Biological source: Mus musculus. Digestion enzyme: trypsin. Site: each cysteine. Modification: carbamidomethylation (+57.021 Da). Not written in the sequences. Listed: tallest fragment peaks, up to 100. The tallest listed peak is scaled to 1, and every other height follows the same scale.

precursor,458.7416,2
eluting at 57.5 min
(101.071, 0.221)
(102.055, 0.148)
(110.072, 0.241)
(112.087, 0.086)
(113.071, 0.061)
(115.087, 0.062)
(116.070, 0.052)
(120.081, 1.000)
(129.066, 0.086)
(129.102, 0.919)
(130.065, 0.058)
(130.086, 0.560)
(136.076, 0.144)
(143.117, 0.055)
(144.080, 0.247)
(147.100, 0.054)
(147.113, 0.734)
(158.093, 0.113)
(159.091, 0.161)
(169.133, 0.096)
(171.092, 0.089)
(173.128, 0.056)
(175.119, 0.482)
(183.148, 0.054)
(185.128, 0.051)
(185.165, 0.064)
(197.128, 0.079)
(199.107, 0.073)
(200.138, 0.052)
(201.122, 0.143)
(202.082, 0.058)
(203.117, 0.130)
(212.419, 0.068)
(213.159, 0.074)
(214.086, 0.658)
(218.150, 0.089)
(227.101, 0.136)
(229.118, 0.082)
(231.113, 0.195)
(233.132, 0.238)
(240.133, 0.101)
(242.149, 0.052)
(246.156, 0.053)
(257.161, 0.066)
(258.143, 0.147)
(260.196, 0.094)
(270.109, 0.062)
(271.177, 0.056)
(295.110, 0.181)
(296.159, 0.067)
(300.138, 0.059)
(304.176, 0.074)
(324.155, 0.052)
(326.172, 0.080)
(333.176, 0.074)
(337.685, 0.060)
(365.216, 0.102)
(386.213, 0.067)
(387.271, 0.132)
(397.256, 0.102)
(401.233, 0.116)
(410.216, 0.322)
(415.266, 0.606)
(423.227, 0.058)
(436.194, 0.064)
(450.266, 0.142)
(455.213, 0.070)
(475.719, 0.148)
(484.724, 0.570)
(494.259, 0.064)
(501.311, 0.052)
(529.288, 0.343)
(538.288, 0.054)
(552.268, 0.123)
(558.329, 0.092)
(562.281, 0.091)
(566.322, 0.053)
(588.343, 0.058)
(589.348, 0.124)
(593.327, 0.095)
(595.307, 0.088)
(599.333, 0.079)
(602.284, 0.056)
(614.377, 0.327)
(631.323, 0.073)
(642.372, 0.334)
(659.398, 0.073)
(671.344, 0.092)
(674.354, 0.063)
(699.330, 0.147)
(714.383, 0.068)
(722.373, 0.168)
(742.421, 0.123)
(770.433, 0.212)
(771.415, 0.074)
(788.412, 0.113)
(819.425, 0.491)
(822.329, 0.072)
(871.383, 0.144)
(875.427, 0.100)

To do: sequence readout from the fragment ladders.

The precursor at m/z 458.7416 with charge 2+ has a neutral mass of 915.469 Da.

y series, read from the C-terminus, beginning at water plus a proton (19.018):
y1 147.113: +128.095 = K
y2 218.150: +71.037 = A
y3 365.216: +147.066 = F
y4 494.259: +129.043 = E
y5 593.327: +99.068 = V
y6 722.373: +129.046 = E
y7 819.425: +97.052 = P
Gap between the last y ion and the whole peptide (MH+): 97.05 = P

Beginning at a proton (1.007), read the b ions from the N-terminus:
b? 324.155: +323.148 = possibly H + W (order not shown)
b? 423.227: +99.072 = V
b? 552.268: +129.041 = E
b? 699.330: +147.062 = F
(MH+ - H2O) less the final b ion: 199.14 = possibly A + K (order not shown)

The peptide matched here is PPEVEFAK; its mass is calculated as 915.470 Da.

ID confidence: very high
Annotation: 102.06 = imm(E), 120.08 = imm(F), 129.10 = y1-H2O, 130.09 = y1-NH3, 147.11 = y1, 200.14 = y2-H2O, 201.12 = y2-NH3, 218.15 = y2, 296.16 = a3, 324.16 = b3, 326.17 = int PEV, 365.22 = y3, 410.22 = y7²⁺, 423.23 = b4, 455.21 = int PEVE, 494.26 = y4, 552.27 = b5, 593.33 = y5, 602.28 = int PEVEF, 671.34 = a6, 699.33 = b6, 722.37 = y6, 819.43 = y7